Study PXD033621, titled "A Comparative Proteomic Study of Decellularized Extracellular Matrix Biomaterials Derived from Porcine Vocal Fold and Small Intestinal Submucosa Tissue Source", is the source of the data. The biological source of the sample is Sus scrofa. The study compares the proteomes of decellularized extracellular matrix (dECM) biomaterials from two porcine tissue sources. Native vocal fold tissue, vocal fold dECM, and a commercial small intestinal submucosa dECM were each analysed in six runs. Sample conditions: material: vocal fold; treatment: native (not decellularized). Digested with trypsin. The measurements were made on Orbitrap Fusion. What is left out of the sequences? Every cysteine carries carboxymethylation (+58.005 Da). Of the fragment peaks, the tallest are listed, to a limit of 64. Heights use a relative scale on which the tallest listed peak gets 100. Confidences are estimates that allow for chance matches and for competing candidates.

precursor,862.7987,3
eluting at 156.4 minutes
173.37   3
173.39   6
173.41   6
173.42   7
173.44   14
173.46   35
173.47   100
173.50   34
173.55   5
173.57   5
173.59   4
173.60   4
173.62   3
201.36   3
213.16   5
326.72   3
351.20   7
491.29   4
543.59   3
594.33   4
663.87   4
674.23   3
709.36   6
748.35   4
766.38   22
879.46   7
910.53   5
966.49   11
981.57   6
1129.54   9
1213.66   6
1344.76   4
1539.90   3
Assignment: VLVTGAAGQIAYSLLYSIGN(deam)GSVFGK
Assignment confidence: highly likely
Could also be: n/a
Formula: C119H188N28O36
Error: +0.1 ppm
Intensity explained: 28%
Backbone bonds with an ion: 11 of 25
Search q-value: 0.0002
Measured neutral mass: 2585.374 Da
Residues whose order the peaks leave open: V1-L2, V3-I10, Y12-L14, G21-V23, F24-K26
Ions assigned:
y3 +FGK	351.20
y6 +GSV	594.33
y7 +N(deam)	709.36
y8 +G	766.38
y9 +I	879.46
y10 +S	966.49
y11 +Y	1129.54
b2 +VL	213.16
b10	910.53
b11 +A	981.57
b14 +YSL	1344.76
y8-H2O	748.35
b13-H2O	1213.66